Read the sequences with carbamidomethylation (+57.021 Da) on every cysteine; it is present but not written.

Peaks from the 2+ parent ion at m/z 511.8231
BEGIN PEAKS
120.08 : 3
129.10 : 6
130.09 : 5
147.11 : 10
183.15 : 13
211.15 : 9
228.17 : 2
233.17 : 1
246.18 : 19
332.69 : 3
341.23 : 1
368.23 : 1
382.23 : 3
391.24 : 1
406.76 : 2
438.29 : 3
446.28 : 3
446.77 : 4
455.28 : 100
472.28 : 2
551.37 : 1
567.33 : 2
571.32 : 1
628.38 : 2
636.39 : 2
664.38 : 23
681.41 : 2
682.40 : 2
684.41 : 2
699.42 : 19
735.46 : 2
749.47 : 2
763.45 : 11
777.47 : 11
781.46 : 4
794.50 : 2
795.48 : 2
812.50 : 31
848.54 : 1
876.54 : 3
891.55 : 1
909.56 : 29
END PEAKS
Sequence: IPLARPEVK (prob. 99%)
Mods: none | Mass error: +3.2 ppm | Matched intensity: 89% | Cleavages seen: 7 of 8 | Protein match: Deoxynucleoside triphosphate triphosphohydrolase SAMHD1 (SAMHD1, Q9Y3Z3) | Observed mass: 1021.632 Da | Order not fixed by the main ion series: P6-E7
Assignments: y1 (147.11) | y2 (246.18) | y4 (472.28) | y5 (628.38) | y6 (699.42) | y7 (812.50) | y7++ (406.76) | y8 (909.56) | y8++ (455.28) | b2 (211.15) | b5 (551.37) | b7 (777.47) | b8 (876.54) | y1-H2O (129.10) | y1-NH3 (130.09) | y2-H2O (228.17) | y6-H2O (681.41) | y6-NH3 (682.40) | y7-H2O (794.50) | y7-NH3 (795.48) | y8-H2O (891.55) | y8-H2O++ (446.28) | y8-NH3++ (446.77) | a2 (183.15) | a7 (749.47) | a8 (848.54) | int. LAR (341.23) | int. PLAR (438.29) | int. PLARPE (664.38)

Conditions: The sample was taken from Homo sapiens. Precursors were fragmented using HCD.